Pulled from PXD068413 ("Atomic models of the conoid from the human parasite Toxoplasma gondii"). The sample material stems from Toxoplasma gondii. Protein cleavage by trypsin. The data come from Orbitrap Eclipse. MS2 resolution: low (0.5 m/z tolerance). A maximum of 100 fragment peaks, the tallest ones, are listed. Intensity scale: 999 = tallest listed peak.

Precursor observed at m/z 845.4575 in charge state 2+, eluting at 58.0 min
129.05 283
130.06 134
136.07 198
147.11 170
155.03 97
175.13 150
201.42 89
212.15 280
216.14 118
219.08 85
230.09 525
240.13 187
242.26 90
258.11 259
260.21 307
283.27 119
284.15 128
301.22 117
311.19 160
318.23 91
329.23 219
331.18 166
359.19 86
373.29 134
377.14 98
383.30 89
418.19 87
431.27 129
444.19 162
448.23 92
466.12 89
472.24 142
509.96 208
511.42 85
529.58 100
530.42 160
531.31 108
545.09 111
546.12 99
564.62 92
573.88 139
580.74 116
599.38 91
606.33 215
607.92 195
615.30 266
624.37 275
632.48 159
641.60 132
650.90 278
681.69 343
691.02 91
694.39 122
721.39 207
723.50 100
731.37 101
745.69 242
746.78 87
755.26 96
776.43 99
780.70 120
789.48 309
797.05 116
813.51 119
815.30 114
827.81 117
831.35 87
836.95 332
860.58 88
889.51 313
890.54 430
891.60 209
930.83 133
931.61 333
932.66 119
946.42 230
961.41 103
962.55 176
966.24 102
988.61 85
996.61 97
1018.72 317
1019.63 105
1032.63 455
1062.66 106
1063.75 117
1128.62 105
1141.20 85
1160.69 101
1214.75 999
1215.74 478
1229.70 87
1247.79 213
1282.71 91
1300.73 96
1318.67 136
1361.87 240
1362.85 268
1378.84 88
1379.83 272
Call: GTAVFPVSPLPGSAPHR - secure, 98%
Mods: none
Mass error: +0.4 ppm
Intensity explained: 33%
Backbone bonds with an ion: 9 of 16
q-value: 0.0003
From protein: Uncharacterized protein (TGME49_247050, S8EV82)
Residues: 1217-1233
Organism: Toxoplasma gondii
Order not fixed by the main ion series: G1-A3, P6-V7, P9-L10, G12-P15
Fragment matches:
| m/z | ion |
|---|---|
| 1214.75 | y12 |
| 230.09 | b3 |
| 1215.74 | y12 isotope |
| 681.69 | y13(2+) |
| 931.61 | y9 |
| 836.95 | prec-H2O(2+) |
| 1018.72 | y10 |
| 212.15 | b3-H2O |
| 624.37 | y6 |
| 1361.87 | y13 |
| 329.23 | b4 |
| 509.96 | y10(2+) |
| 721.39 | y7 |
| 607.92 | y12(2+) |
| 311.19 | b4-H2O |
| 175.13 | y1 |
| 932.66 | y9 isotope |
| 301.22 | a4 |
| 1019.63 | y10 isotope |
| 448.23 | a5 |
| 1378.84 | b15 |